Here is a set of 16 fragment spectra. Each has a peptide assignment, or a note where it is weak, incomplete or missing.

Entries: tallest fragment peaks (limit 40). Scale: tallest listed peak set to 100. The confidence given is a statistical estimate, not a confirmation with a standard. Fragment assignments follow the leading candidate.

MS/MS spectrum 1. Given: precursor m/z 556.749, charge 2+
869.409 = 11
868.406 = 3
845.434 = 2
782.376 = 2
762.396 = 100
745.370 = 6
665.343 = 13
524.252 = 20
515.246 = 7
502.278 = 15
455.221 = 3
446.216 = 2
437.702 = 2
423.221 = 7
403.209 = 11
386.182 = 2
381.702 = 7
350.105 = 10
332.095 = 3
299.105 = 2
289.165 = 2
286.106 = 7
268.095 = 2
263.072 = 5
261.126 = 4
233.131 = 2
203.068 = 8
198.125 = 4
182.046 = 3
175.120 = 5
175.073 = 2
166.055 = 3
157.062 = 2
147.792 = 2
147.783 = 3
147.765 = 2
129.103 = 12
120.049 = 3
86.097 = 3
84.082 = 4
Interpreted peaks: [(175.073, "a2"), (175.120, "y1"), (203.068, "b2"), (233.131, "internal PY-CO"), (261.126, "internal PY"), (263.072, "internal DM[Oxidation]"), (286.106, "b3-CH4SO"), (289.165, "y2"), (332.095, "b3-H2O"), (350.105, "b3"), (381.702, "y6^2"), (386.182, "y3-NH3"), (403.209, "y3"), (423.221, "y7-CH4SO^2"), (455.221, "y7^2"), (502.278, "y4"), (524.252, "prec-CH4SO^2"), (665.343, "y5"), (745.370, "y6-NH3"), (762.396, "y6"), (845.434, "y7-CH4SO")]
ID: SDM[Oxidation]PYVNNR isolated at M+1
Probability correct: 99%
Modified residues: oxidation on M3 | Share of listed intensity explained: 76% | Order not shown by the fragments: S1-D2

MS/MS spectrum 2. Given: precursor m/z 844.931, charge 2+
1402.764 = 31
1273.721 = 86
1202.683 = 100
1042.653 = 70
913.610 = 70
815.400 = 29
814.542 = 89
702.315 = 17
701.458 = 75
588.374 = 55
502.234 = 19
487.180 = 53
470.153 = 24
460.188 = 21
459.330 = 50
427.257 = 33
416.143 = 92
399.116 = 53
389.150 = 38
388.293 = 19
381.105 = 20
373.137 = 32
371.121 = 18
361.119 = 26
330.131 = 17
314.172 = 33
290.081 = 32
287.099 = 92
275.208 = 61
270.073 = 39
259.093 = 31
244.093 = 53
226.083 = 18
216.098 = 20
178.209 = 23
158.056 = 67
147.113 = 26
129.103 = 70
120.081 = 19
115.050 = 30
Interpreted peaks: [(129.103, "y1-H2O"), (147.113, "y1"), (259.093, "a2"), (275.208, "y2"), (290.081, "internal C[Carbamidomethyl]E"), (314.172, "internal IEA"), (330.131, "internal EEA"), (361.119, "internal EAC[Carbamidomethyl]"), (388.293, "y3"), (389.150, "internal C[Carbamidomethyl]EV"), (427.257, "internal IIEA"), (459.330, "y4"), (460.188, "internal AC[Carbamidomethyl]EV"), (502.234, "internal C[Carbamidomethyl]EVI"), (588.374, "y5"), (701.458, "y6"), (814.542, "y7"), (913.610, "y8"), (1042.653, "y9"), (1202.683, "y10"), (1273.721, "y11"), (1402.764, "y12")]
ID: [Acetyl]-N[Deamidated]EEAC[Carbamidomethyl]EVIIEAIKK
Probability correct: 90%
Modified residues: acetylation on the N-terminus, deamidation on N1 and carbamidomethylation on C5 | Share of listed intensity explained: 60% | Order not shown by the fragments: N1-E2

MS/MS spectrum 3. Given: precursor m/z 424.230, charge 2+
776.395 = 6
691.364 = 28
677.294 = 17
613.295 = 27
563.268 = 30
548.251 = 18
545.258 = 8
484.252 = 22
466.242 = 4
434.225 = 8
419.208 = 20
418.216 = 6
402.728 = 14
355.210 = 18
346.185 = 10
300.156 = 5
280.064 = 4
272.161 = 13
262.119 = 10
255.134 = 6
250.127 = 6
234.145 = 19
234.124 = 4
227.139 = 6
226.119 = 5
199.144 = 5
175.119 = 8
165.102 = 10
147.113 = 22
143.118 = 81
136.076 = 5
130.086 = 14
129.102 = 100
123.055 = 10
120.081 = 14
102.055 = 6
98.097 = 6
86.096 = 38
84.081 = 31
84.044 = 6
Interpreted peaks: [(84.044, "imm E-H2O"), (84.081, "imm K-NH3"), (86.096, "imm L/I"), (102.055, "imm E"), (129.102, "y1-H2O"), (130.086, "y1-NH3"), (147.113, "y1"), (234.145, "y2"), (346.185, "y6^2"), (434.225, "y4"), (545.258, "y5-H2O"), (563.268, "y5"), (691.364, "y6")]
ID: [Acetyl]-IKEAESK isolated at M+1
Probability correct: 90%
Modified residues: acetylation on the N-terminus | Share of listed intensity explained: 48% | Order not shown by the fragments: A4-E5

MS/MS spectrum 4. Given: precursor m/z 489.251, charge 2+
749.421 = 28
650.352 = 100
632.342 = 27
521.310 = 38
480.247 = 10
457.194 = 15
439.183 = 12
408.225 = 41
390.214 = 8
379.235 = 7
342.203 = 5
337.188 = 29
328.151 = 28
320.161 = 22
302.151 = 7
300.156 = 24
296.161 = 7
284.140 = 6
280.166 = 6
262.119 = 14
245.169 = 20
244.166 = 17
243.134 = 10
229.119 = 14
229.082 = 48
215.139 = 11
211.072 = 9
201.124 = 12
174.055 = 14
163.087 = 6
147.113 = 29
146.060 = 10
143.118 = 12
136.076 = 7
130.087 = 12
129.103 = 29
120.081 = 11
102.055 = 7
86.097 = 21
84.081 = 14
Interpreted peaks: no assignments
ID: no peptide assigned

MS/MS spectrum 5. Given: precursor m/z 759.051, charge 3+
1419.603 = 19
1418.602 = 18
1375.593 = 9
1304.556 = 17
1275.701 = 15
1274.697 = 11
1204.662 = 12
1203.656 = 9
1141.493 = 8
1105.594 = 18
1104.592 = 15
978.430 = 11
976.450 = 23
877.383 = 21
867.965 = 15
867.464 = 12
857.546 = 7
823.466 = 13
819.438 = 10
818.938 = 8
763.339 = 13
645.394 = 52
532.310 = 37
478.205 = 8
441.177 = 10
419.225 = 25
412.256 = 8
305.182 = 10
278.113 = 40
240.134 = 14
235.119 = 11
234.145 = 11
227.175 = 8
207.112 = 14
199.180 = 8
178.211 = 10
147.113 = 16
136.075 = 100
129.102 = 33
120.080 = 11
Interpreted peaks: no assignments
ID: unidentified

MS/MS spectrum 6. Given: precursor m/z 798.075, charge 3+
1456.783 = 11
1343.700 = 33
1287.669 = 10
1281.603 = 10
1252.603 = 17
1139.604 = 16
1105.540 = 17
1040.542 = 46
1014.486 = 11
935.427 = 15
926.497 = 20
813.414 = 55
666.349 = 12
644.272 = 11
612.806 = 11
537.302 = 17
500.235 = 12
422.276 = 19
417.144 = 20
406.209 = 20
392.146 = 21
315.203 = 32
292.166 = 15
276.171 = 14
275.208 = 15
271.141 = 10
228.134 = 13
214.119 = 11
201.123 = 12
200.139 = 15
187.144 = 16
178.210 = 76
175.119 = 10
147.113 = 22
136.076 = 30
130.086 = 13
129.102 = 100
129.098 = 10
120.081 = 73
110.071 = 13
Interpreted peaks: [(120.081, "imm F"), (129.102, "y1-H2O"), (130.086, "y1-NH3"), (136.076, "imm Y"), (147.113, "y1"), (200.139, "internal NI-CO"), (214.119, "internal VN"), (228.134, "internal NI"), (275.208, "y2"), (276.171, "internal FK"), (292.166, "b2"), (392.146, "internal FED"), (406.209, "b3"), (417.144, "internal PM[Oxidation]GD"), (422.276, "y3"), (537.302, "y4"), (666.349, "y5"), (813.414, "y6"), (926.497, "y7"), (935.427, "b8"), (1040.542, "y8"), (1105.540, "b10"), (1139.604, "y9"), (1252.603, "b11"), (1287.669, "b12-CH4SO"), (1343.700, "y11"), (1456.783, "y12")]
ID: YKNPM[Oxidation]GDLIGFVNIFEDFKK isolated at M+1
Probability correct: 99%
Modified residues: oxidation on M5 | Share of listed intensity explained: 74% | Order not shown by the fragments: Y1-K2, P4-L8

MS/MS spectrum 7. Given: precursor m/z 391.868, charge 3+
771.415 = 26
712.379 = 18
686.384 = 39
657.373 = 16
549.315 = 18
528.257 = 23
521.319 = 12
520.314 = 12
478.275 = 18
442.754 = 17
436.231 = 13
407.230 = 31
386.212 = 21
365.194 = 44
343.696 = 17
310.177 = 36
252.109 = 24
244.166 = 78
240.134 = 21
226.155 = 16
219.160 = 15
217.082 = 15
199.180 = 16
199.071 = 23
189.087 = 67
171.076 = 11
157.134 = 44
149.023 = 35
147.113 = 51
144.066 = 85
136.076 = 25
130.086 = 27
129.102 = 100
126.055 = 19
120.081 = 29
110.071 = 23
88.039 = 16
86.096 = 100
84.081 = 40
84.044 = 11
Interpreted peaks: no assignments
ID: no reliable match

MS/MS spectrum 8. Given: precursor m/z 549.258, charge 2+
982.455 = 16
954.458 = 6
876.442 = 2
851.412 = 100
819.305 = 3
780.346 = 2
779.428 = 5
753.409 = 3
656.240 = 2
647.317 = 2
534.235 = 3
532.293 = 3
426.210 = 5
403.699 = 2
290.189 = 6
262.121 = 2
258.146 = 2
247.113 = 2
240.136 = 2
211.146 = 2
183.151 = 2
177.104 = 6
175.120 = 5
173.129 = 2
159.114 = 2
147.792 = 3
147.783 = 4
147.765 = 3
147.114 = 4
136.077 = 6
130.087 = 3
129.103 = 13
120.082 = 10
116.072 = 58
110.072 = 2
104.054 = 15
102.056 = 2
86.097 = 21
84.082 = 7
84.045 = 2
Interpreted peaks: no assignments
ID: no reliable match

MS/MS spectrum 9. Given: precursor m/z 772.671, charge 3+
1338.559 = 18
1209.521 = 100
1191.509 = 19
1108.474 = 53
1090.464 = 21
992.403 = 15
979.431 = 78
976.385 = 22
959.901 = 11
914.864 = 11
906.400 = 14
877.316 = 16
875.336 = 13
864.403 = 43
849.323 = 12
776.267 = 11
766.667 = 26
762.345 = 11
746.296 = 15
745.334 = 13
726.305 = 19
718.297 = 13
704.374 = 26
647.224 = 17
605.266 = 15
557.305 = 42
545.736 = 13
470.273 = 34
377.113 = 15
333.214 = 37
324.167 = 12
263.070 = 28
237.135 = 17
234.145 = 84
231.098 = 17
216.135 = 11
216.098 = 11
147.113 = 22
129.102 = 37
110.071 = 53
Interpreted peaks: [(110.071, "imm H"), (129.102, "y1-H2O"), (147.113, "y1"), (216.098, "internal NT"), (216.135, "y2-H2O"), (231.098, "internal TE"), (234.145, "y2"), (237.135, "internal HV"), (263.070, "b2"), (324.167, "internal SHV"), (333.214, "y3"), (377.113, "b3"), (470.273, "y4"), (545.736, "y9-H2O^2"), (557.305, "y5"), (605.266, "y10^2"), (704.374, "y6"), (726.305, "b12^2"), (762.345, "b6"), (766.667, "prec-NH3^3"), (864.403, "y7"), (979.431, "y8"), (1090.464, "y9-H2O"), (1108.474, "y9"), (1191.509, "y10-H2O"), (1209.521, "y10"), (1338.559, "y11")]
ID: M[Oxidation]DNKKENTETEDC[Carbamidomethyl]FSHVSK isolated at M+1
Probability correct: 99%
Modified residues: oxidation on M1 and carbamidomethylation on C13 | Share of listed intensity explained: 83% | Order not shown by the fragments: M1-D2, K4-E6, N7-T8

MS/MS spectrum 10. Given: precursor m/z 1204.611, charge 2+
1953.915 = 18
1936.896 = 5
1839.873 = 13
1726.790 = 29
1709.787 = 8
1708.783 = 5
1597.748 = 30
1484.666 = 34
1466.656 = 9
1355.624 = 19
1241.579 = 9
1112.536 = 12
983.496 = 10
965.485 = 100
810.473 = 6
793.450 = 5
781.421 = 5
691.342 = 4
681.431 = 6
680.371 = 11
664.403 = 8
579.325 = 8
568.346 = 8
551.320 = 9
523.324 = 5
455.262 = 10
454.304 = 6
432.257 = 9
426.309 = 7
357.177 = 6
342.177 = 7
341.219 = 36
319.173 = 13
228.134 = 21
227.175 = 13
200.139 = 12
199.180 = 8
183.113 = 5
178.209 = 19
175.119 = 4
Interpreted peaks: [(175.119, "y1"), (199.180, "a2"), (200.139, "internal LN-CO"), (227.175, "b2"), (228.134, "internal LN"), (319.173, "y3"), (341.219, "b3"), (342.177, "internal NIN"), (357.177, "internal NLE"), (426.309, "a4"), (432.257, "y4"), (454.304, "b4"), (455.262, "internal LNIN"), (551.320, "b5-NH3"), (568.346, "b5"), (579.325, "y5"), (664.403, "b6-NH3"), (680.371, "y6"), (681.431, "b6"), (781.421, "y7"), (793.450, "b7-NH3"), (810.473, "b7"), (965.485, "y8-H2O"), (983.496, "y8"), (1112.536, "y9"), (1241.579, "y10"), (1355.624, "y11"), (1466.656, "y12-H2O"), (1484.666, "y12"), (1597.748, "y13"), (1708.783, "y14-H2O"), (1709.787, "y14-H2O 13C"), (1726.790, "y14"), (1839.873, "y15"), (1936.896, "y16-NH3"), (1953.915, "y16")]
ID: ILNINLEIENEEW[Oxidation]TTFLGSR isolated at M+1
Probability correct: 99%
Modified residues: oxidation on W13 | Share of listed intensity explained: 94% | Order not shown by the fragments: G18-S19

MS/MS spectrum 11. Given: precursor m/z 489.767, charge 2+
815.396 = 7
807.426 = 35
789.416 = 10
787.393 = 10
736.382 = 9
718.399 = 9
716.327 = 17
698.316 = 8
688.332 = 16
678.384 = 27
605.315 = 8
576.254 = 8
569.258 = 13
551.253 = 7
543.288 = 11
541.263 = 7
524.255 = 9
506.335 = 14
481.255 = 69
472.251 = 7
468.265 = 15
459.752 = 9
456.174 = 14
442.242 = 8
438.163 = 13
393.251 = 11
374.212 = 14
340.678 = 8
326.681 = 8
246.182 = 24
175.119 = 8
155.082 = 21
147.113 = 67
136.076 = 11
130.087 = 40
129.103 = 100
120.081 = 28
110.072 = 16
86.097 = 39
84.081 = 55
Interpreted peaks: no assignments
ID: no confident match

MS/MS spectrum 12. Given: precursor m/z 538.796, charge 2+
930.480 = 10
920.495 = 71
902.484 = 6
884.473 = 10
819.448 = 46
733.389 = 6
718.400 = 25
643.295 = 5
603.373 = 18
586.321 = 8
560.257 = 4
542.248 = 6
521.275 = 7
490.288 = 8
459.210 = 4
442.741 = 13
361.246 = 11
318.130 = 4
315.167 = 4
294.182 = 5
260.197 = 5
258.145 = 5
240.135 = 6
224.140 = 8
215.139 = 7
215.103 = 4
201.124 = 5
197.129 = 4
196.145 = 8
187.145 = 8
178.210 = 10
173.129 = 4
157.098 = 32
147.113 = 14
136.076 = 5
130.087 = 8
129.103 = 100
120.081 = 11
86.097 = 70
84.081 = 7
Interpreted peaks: [(84.081, "imm K-NH3"), (86.097, "imm L/I"), (129.103, "y1-H2O"), (130.087, "y1-NH3"), (147.113, "y1"), (187.145, "internal TI-CO"), (197.129, "internal TI-H2O"), (215.139, "internal TI"), (260.197, "y2"), (318.130, "internal TTD"), (361.246, "y3"), (459.210, "internal TDLE"), (490.288, "y4"), (603.373, "y5"), (718.400, "y6"), (819.448, "y7"), (902.484, "y8-H2O"), (920.495, "y8")]
ID: [Acetyl]-ITTDLETIK isolated at M+1
Probability correct: 90%
Modified residues: acetylation on the N-terminus | Share of listed intensity explained: 70% | Order not shown by the fragments: none

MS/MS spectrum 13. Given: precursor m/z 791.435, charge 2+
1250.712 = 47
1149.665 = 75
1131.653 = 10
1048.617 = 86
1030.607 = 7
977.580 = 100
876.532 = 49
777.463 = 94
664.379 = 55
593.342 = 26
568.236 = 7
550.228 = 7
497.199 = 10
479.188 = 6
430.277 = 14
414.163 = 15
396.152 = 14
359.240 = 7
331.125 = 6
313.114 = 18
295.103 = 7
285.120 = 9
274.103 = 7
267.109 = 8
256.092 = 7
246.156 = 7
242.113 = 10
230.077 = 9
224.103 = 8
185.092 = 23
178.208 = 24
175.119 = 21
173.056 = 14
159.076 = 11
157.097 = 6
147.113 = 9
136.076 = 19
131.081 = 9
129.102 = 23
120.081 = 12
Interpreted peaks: [(120.081, "imm F"), (136.076, "imm Y"), (175.119, "y1"), (246.156, "y2"), (359.240, "y3"), (430.277, "y4"), (664.379, "y6"), (777.463, "y7"), (876.532, "y8")]
ID: [Acetyl]-DYKKEVLFSALAR
Probability correct: 99%
Modified residues: acetylation on the N-terminus | Share of listed intensity explained: 31% | Order not shown by the fragments: D1-E5, F8-S9

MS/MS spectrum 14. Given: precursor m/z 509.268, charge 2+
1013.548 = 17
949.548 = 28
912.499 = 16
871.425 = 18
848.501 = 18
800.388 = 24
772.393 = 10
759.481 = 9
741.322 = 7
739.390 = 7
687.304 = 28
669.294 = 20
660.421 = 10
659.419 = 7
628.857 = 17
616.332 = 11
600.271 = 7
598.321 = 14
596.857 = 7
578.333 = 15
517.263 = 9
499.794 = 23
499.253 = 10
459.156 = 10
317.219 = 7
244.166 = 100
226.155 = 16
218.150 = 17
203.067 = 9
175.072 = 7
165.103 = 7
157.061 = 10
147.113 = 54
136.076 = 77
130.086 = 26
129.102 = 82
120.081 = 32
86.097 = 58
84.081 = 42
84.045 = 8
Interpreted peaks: [(84.045, "imm E-H2O"), (84.081, "imm K-NH3"), (86.097, "imm L/I"), (129.102, "y1-H2O"), (130.086, "y1-NH3"), (147.113, "y1"), (157.061, "b1"), (218.150, "y2"), (669.294, "b6-H2O"), (687.304, "b6"), (772.393, "a7"), (800.388, "b7"), (871.425, "b8")]
ID: [Acetyl]-NRTSEGLAK
Probability correct: 99%
Modified residues: acetylation on the N-terminus | Share of listed intensity explained: 44% | Order not shown by the fragments: R2-G6

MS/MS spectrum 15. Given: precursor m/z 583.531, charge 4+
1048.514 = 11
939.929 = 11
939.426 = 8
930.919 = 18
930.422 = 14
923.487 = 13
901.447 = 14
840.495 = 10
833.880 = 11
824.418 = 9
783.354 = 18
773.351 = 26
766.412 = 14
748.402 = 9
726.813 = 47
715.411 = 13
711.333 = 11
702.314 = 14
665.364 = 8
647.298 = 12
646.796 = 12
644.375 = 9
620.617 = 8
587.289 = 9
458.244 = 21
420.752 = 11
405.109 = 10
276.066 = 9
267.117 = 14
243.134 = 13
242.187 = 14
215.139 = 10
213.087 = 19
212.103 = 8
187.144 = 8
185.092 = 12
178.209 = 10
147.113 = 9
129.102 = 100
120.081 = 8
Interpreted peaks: no assignments
ID: no confident match

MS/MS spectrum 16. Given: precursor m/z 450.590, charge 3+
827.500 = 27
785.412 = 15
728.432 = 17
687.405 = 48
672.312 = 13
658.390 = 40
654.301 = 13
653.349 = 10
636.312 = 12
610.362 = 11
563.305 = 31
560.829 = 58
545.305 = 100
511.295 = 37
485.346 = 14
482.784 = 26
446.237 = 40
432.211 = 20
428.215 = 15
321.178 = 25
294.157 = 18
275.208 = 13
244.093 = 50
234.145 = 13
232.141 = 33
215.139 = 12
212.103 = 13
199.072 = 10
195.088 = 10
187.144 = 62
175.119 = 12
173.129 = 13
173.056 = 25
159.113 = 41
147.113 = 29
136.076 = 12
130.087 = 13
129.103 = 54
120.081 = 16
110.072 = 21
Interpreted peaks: [(110.072, "imm H"), (129.103, "y1-H2O"), (130.087, "y1-NH3"), (147.113, "y1"), (275.208, "y2"), (294.157, "internal VGH"), (482.784, "y8^2"), (485.346, "y4"), (511.295, "y9^2"), (560.829, "y10^2"), (610.362, "y11^2"), (728.432, "y6"), (827.500, "y7")]
ID: [Acetyl]-SVVGHVENPLKK isolated at M+1
Probability correct: 99%
Modified residues: acetylation on the N-terminus | Share of listed intensity explained: 33% | Order not shown by the fragments: E7-N8, P9-L10

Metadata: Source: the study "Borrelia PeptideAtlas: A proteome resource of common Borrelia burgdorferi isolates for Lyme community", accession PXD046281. The sample analysed here came from Borreliella burgdorferi. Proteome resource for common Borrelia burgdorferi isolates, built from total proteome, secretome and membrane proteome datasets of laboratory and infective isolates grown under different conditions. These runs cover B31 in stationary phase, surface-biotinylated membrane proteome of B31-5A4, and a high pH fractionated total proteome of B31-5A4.